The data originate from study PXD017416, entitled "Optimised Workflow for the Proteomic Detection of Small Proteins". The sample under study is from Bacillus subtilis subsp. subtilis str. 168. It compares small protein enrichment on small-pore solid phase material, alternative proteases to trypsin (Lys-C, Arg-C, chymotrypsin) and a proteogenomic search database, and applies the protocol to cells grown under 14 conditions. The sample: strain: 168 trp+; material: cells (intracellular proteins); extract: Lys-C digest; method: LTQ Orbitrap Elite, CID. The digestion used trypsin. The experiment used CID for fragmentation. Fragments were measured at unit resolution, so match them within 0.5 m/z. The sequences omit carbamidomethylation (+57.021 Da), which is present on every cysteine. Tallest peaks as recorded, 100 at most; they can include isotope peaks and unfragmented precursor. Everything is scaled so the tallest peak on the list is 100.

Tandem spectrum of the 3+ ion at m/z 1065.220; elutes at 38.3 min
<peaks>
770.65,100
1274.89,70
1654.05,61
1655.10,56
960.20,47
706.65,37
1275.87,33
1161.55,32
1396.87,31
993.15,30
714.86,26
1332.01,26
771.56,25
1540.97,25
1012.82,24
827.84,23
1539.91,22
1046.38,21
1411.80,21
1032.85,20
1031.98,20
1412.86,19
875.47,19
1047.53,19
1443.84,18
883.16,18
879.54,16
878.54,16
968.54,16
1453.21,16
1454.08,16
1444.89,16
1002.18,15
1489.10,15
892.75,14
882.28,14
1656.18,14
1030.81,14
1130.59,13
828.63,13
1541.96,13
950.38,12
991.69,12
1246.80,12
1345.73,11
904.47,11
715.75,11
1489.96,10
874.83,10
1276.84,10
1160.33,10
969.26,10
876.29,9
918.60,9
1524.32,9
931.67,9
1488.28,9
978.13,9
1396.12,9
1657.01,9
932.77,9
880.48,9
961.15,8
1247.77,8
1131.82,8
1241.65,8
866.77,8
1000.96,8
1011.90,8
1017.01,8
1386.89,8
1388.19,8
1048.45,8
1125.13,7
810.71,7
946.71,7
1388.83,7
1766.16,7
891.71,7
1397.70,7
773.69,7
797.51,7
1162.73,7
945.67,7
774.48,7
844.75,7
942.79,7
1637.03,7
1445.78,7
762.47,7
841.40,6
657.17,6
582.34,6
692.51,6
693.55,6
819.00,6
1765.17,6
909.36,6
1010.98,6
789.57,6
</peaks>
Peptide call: RYALPNSEVMIHQ(+0.98)PLGGAQGQATEIEIAAK (0.55); or RYALPNSEVMIHQPLGGAQ(+0.98)GQATEIEIAAK (0.15); or something else (0.30)
The fragments leave the site open.
Precursor neutral mass: 3192.638 Da
Assigned peaks, taking the likeliest candidate: 1274.89 b11; 1654.05 y17; 1655.10 y17 iso1; 706.65 b12++; 1161.55 b10; 1396.87 b26++; 993.15 b28+++; 1540.97 b13; 827.84 y17++; 1411.80 b12; 1032.85 b19++; 1412.86 b12 iso1; 1443.84 y15; 968.54 b18++; 1453.21 b27++; 1444.89 y15 iso1; 1489.10 b28++; 1030.81 b9; 1130.59 y11; 1541.96 b13 iso1; 1246.80 a11; 1345.73 y26++; 904.47 b16++; 1524.32 b29++; 931.67 b8; 1017.01 y20++ or b29+++; 1386.89 y14; 1125.13 b21++; 773.69 y7; 1162.73 b10 iso1; 945.67 y9; 1637.03 y17-NH3